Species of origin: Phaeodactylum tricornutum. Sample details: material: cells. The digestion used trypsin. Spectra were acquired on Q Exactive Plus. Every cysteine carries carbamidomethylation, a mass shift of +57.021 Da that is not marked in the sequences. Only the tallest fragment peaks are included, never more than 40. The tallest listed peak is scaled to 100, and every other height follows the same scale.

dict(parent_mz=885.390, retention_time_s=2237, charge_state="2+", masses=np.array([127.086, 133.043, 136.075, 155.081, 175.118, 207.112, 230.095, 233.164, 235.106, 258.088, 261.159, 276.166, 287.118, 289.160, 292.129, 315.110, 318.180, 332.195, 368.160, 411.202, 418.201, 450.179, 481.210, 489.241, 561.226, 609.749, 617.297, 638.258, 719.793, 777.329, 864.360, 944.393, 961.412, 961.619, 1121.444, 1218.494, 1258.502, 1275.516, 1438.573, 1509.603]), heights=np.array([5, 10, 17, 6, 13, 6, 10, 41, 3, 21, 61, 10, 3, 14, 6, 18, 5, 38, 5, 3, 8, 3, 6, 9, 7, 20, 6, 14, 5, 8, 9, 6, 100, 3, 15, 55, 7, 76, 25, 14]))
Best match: FLAYGPCPSCQAENR (confident, 99%)
Molecular formula: C75H112N22O24S2 | Monoisotopic mass: 1768.7661 Da | Explained intensity: 96% | Bond coverage: 13 of 14 | Protein: Uncharacterized protein (PTTT1_LOCUS765, A0A8J9WZ54) | Neutral mass: 1768.765 Da
Peaks accounted for: 175.118 is y1 | 289.160 is y2 | 418.201 is y3 | 489.241 is y4 | 617.297 is y5 | 777.329 is y6 | 864.360 is y7 | 961.412 is y8 | 481.210 is y8 2+ | 1121.444 is y9 | 561.226 is y9 2+ | 1218.494 is y10 | 609.749 is y10 2+ | 1275.516 is y11 | 638.258 is y11 2+ | 1438.573 is y12 | 719.793 is y12 2+ | 1509.603 is y13 | 261.159 is b2 | 332.195 is b3 | 944.393 is y8-NH3 | 1258.502 is y11-NH3 | 233.164 is a2 | 127.086 is internal GP-CO | 155.081 is internal GP | 207.112 is internal AY-CO | 230.095 is internal PC-CO | 235.106 is internal AY | 258.088 is internal PC | 292.129 is internal AYG | 315.110 is internal GPC | 133.043 is imm(C(cam)) | 136.075 is imm(Y)